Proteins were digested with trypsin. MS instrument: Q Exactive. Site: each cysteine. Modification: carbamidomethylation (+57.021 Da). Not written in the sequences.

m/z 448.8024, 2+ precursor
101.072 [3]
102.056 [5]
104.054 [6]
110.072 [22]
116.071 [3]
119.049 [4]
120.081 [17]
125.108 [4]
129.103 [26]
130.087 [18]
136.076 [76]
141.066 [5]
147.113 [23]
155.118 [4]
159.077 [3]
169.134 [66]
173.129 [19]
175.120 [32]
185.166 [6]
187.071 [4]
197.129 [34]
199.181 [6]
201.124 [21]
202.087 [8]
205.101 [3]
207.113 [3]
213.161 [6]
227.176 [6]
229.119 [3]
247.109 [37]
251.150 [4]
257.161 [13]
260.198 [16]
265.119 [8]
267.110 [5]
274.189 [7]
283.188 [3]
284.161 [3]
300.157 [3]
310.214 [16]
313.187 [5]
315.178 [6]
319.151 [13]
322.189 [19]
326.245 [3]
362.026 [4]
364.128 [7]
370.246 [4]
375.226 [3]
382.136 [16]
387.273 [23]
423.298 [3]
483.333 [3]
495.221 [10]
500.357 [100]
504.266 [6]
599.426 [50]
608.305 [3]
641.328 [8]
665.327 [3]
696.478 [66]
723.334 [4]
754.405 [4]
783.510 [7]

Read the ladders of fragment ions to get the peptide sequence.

The precursor ion (m/z 448.8024, charge 2+) has a neutral mass of 895.590 Da.

y-ion ladder, read starting at the C-terminus, from H2O plus a proton (19.018):
y1 175.120: +156.102 = R
y2 274.189: +99.069 = V
y3 387.273: +113.084 = L/I
y4 500.357: +113.084 = L/I
y5 599.426: +99.069 = V
y6 696.478: +97.052 = P
y7 783.510: +87.032 = S
Interval from the last y ion to the full peptide (MH+): 113.09 = L/I

The matched peptide is LSPVLIVR, calculated mass 895.585 Da. The masses do not tell L from I, so that choice is not read from the ladders.

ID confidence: secure, 99%
Peaks accounted for: 175.120 = y1, 274.189 = y2, 387.273 = y3, 500.357 = y4, 599.426 = y5, 696.478 = y6, 783.510 = y7, 201.124 = b2, 257.161 = y2-NH3, 370.246 = y3-NH3, 483.333 = y4-NH3, 173.129 = a2, 284.161 = int SPV, 310.214 = int PVL, 326.245 = int VLI, 423.298 = int PVLI